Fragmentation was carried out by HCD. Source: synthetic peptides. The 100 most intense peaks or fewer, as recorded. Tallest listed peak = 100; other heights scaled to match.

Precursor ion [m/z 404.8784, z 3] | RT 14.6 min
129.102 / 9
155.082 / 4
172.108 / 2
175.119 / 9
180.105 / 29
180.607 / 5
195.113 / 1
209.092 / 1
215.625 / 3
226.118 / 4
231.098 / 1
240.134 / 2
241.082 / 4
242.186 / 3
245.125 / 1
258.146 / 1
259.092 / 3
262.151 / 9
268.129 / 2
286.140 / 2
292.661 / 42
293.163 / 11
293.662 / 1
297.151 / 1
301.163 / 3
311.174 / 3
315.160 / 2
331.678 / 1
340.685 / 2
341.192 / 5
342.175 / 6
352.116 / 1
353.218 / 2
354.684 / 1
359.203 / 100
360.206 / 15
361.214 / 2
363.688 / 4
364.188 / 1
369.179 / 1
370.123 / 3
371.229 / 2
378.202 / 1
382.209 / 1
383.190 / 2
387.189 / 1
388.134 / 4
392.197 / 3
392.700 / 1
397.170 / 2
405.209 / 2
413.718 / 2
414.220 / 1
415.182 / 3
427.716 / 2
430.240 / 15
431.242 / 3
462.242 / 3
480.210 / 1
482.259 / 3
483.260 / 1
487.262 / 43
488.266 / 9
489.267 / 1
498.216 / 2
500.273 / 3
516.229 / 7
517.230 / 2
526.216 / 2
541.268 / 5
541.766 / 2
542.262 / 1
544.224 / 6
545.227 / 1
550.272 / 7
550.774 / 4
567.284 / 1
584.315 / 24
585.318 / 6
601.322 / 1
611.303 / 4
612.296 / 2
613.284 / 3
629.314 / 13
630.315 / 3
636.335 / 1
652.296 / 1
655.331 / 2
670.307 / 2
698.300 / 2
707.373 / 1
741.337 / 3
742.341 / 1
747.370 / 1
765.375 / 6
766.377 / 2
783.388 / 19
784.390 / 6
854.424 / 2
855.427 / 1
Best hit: IKEEEPGAPSR (confidence 99%)
Formula: C51H85N15O19; Matched intensity: 86%; Neutral mass: 1211.613 Da; Order taken from the database: none
Marked peaks:
mz,ion
175.12,y1
262.15,y2
359.20,y3
180.11,y3++
430.24,y4
215.63,y4++
487.26,y5
584.32,y6
292.66,y6++
550.27,y10++
242.19,b2
371.23,b3
500.27,b4
629.31,b5
315.16,b5++
363.69,b6++
783.39,b7
392.20,b7++
854.42,b8
427.72,b8++
245.13,y2-NH3
341.19,y3-H2O
342.18,y3-NH3
567.28,y6-NH3
541.27,y10-H2O++
353.22,b3-H2O
482.26,b4-H2O
611.30,b5-H2O
354.68,b6-H2O++
765.38,b7-H2O
383.19,b7-H2O++
601.32,a5
155.08,int(PG)
226.12,int(PGA)
231.10,int(EE-CO)
240.13,int(KE-H2O)
241.08,int(EE-H2O)
258.15,int(KE)
259.09,int(EE)
369.18,int(KEE-H2O)
370.12,int(EEE-H2O)
387.19,int(KEE)
388.13,int(EEE)
516.23,int(KEEE)
180.61,y3++ isotope
293.16,y6++ isotope
293.66,y6++ 2nd isotope
360.21,y3 isotope
364.19,b6++ isotope
392.70,b7++ isotope
431.24,y4 isotope
483.26,b4-H2O isotope
488.27,y5 isotope
489.27,y5 2nd isotope
517.23,int(KEEE) isotope
541.77,y10-H2O++ isotope
542.26,y10-H2O++ 2nd isotope
550.77,y10++ isotope
585.32,y6 isotope
630.32,b5 isotope
766.38,b7-H2O isotope
784.39,b7 isotope
855.43,b8 isotope